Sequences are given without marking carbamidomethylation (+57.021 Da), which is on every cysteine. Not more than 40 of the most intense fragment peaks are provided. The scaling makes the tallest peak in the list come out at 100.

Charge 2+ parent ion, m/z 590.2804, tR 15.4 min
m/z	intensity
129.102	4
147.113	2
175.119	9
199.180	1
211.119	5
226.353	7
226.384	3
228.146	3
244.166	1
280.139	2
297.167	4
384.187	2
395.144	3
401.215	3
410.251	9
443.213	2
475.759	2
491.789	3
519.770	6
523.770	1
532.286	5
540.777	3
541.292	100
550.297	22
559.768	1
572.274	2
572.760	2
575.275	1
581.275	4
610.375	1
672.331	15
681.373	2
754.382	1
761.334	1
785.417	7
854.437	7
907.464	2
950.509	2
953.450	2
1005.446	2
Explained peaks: y1 175.119, y3 401.215, y5 575.275, y6 672.331, y7 785.417, b2 228.146, b3 395.144, b9 1005.446, y3-17 384.187, y8-98 854.437, b2-17 211.119, b3-98 297.167, b4-98 410.251, b7-98 681.373, b7-18 761.334, b9-98 907.464, p-98^2 541.292, p-18^2 581.275
Best match: ARS(+79.97)LPSSPER
Assignment confidence: confident
Monoisotopic mass: 1178.5445 Da; Intensity explained: 70%; Backbone bonds with an ion: 6 of 9; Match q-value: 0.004; Protein: Protein phosphatase 1 regulatory subunit 3D (PPP1R3D, O95685); Position in protein: 72-81; Organism: Homo sapiens; Observed mass: 1178.546 Da

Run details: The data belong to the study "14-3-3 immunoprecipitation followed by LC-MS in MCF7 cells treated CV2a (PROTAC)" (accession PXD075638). The sample comes from Homo sapiens. Sample details: strain: MCF7; material: cells; extract: pan-14-3-3 immunoprecipitation. Proteins were cut into peptides with trypsin. Instrument and fragmentation method: Orbitrap Exploris 480, HCD.